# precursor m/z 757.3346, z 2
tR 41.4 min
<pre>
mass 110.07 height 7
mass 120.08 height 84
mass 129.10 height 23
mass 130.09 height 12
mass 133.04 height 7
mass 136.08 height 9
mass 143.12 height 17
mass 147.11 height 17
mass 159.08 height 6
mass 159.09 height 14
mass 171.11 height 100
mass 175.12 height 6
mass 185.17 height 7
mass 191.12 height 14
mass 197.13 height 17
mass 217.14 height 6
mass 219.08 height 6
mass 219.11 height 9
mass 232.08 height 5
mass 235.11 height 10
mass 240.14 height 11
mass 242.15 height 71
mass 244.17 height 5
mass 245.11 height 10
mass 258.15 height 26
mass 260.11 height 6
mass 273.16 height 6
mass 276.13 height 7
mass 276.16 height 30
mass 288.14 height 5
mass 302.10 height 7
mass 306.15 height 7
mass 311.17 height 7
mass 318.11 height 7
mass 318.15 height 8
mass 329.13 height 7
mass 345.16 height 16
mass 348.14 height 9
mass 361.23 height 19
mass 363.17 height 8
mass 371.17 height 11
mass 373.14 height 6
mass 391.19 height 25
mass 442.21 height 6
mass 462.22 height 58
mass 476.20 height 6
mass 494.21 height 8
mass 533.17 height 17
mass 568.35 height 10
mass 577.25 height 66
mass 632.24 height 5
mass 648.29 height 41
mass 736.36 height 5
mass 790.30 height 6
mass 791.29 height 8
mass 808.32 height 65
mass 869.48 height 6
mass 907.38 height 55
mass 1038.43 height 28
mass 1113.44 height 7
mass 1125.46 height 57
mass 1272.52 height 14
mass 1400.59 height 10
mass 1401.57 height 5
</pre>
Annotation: imm F (120.08), y1-H2O (129.10), y1-NH3 (130.09), imm C(cam) (133.04), a2 (143.12), y1 (147.11), b2 (171.11), int(AF-CO) (191.12), int(SM) (219.08), int(AF) (219.11), int(C[+57.0215]A) (232.08), int(FS) (235.11), b3 (242.15), y2-H2O (258.15), int(VC[+57.0215]) (260.11), int(GAF) (276.13), y2 (276.16), int(AFS-H2O) (288.14), int(DAD) (302.10), int(AFS) (306.15), int(SMV) (318.15), int(GAFS) (363.17), int(ADAD) (373.14), y3 (391.19), y4 (462.22), y5 (577.25), y6 (648.29), y7-H2O (790.30), y7-NH3 (791.29), y7 (808.32), y8 (907.38), y9 (1038.43), y10 (1125.46), y11 (1272.52), y13 (1400.59)
Possible peptides: {"IGAFSMVC[+57.0215]ADADEK": "99%"}
Mods: carbamidomethylation on C8 | Molecular formula: C63H100N16O23S2 | Calculated mass: 1512.6589 Da | Bonds covered: 13 of 13 | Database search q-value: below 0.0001 | From protein: Aspartate aminotransferase (FUG_LOCUS296850, A0A4U9FAG3) | Residues: 280-293 | Species: Gibberella zeae | Observed mass: 1512.655 Da | Order not shown by the fragments: none

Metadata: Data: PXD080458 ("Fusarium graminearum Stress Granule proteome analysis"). Origin (species): Fusarium graminearum. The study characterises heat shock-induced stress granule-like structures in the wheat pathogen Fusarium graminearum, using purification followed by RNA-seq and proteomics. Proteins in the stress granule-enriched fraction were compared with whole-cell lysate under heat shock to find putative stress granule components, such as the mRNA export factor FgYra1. Sample details: extract: stress granule-enriched fraction. The digestion used trypsin. MS/MS acquired on Q Exactive.